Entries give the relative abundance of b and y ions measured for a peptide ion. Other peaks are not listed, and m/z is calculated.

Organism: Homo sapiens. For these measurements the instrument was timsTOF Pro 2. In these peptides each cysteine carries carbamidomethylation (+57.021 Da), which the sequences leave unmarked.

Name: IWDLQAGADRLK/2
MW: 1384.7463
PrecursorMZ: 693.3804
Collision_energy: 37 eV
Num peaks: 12
300.17 400 b(2)
415.20 999 b(3)
416.30 599 y(3)
528.28 230 b(4)
602.36 230 y(5)
659.38 509 y(6)
727.38 799 b(6)
730.42 959 y(7)
858.48 649 y(8)
971.56 659 y(9)
1086.59 779 y(10)
1272.67 390 y(11)

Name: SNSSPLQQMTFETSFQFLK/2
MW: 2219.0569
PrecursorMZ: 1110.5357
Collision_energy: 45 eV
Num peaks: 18
260.20 177 y(2)
289.11 161 b(3)
407.27 177 y(3)
535.32 725 y(4)
586.28 193 b(6)
714.34 660 b(7)
769.42 354 y(6)
842.40 612 b(8)
870.47 193 y(7)
973.44 387 b(9)
999.51 354 y(8)
1074.49 999 b(10)
1146.58 741 y(9)
1247.63 902 y(10)
1350.60 370 b(12)
1378.67 177 y(11)
1506.73 612 y(12)
1634.79 370 y(13)

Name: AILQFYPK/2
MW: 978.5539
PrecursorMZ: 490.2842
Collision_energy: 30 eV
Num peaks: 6
244.17 169 y(2)
407.23 999 y(3)
554.30 559 y(4)
682.36 610 y(5)
795.44 745 y(6)
908.52 356 y(7)

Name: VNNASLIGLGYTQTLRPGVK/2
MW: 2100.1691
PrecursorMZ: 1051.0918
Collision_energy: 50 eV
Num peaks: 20
328.16 278 b(3)
399.20 291 b(4)
400.26 341 y(4)
486.23 557 b(5)
556.36 999 y(5)
599.31 797 b(6)
669.44 278 y(6)
712.40 619 b(7)
769.42 164 b(8)
770.49 126 y(7)
882.50 139 b(9)
999.59 126 y(9)
1162.66 392 y(10)
1203.64 493 b(12)
1219.68 999 y(11)
1332.76 734 y(12)
1389.78 847 y(13)
1502.87 126 y(14)
1545.83 266 b(15)
1615.95 392 y(15)